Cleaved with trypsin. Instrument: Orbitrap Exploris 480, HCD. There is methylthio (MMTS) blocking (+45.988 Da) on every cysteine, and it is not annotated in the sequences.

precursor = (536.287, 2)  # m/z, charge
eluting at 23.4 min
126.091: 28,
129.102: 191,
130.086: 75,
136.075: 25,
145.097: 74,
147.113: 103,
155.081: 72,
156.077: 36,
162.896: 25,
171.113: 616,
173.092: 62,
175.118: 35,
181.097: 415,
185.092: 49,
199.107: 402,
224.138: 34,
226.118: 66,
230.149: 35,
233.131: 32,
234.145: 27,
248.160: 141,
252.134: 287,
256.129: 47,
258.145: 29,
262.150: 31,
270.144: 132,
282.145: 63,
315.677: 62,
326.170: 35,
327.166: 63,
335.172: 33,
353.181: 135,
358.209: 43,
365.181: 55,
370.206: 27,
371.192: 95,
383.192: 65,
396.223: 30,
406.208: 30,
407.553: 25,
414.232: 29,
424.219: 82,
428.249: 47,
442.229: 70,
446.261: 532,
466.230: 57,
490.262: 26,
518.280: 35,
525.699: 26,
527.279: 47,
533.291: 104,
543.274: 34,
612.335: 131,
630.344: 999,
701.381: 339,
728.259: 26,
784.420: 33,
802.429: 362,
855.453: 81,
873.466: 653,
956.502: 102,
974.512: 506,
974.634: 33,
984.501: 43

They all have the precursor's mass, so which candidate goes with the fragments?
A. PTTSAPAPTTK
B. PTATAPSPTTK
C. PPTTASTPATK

Final answer: B, PTATAPSPTTK. Matching the b and y ions to the spectrum gives 6 for A, 14 for B and 3 for C.

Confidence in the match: 99%
Fragment ions: y1-H2O+ = 129.102 | y1-NH3+ = 130.086 | int. TA-CO = 145.097 | y1+ = 147.113 | int. TA-H2O = 155.081 | a2+ = 171.113 | int. TA = 173.092 | b2-H2O+ = 181.097 | int. PS = 185.092 | b2+ = 199.107 | y2-H2O+ = 230.149 | y2+ = 248.160 | b3-H2O+ = 252.134 | int. APS = 256.129 | y5-H2O++ = 258.145 | b3+ = 270.144 | int. PSP = 282.145 | y6++ = 315.677 | b4-H2O+ = 353.181 | b4+ = 371.192 | int. PSPT = 383.192 | a5+ = 414.232 | b5-H2O+ = 424.219 | y4-H2O+ = 428.249 | b5+ = 442.229 | y4+ = 446.261 | p-H2O++ = 527.279 | y5+ = 533.291 | y6-H2O+ = 612.335 | y6+ = 630.344 | y7+ = 701.381 | y8-H2O+ = 784.420 | y8+ = 802.429 | y9-H2O+ = 855.453 | y9+ = 873.466 | y10-H2O+ = 956.502 | y10+ = 974.512